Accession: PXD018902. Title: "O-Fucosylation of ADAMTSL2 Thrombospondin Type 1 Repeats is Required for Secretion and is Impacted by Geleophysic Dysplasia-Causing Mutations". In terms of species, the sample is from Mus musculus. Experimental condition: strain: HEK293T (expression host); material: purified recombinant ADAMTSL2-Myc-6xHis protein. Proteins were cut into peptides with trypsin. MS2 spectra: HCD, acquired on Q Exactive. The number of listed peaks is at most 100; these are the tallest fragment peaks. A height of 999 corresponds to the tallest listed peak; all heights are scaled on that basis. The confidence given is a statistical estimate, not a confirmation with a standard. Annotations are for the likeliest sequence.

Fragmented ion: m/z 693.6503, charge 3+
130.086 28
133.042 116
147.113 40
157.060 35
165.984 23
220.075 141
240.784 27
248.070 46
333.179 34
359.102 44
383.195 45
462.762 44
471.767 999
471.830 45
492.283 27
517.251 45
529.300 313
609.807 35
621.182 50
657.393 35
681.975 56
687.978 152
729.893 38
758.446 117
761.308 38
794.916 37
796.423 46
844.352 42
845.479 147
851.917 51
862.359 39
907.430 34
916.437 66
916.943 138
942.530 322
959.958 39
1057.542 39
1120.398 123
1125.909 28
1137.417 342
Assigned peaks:
147.11 y1
333.18 y3
529.30 y5
657.39 y6
758.45 y7
845.48 y8
942.53 y9
471.77 y9²⁺
1057.54 y10
729.89 y13²⁺
851.92 y15²⁺
916.44 y16²⁺
959.96 y17²⁺
248.07 b2
621.18 b5
862.36 b7
1137.42 b9
130.09 y1-NH3
462.76 y9-H2O²⁺
907.43 y16-H2O²⁺
359.10 b3-H2O
844.35 b7-H2O
1120.40 b9-NH3
133.04 a1
220.08 a2
687.98 p-NH3³⁺
383.20 PVGE internal
916.94 y16²⁺ iso1
Peptide matches:
1. C[Carbamidomethyl]SEDEKLC[Carbamidomethyl]DPSTKPVGEK	very strong
Modified residues: carbamidomethylation on C1 and carbamidomethylation on C8
Share of listed intensity explained: 89%
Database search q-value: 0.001
Source protein: ADAMTS-like protein 2 (Adamtsl2, Q7TSK7)
Position in protein: 719-736
Taxon: Mus musculus
Measured neutral mass: 2077.929 Da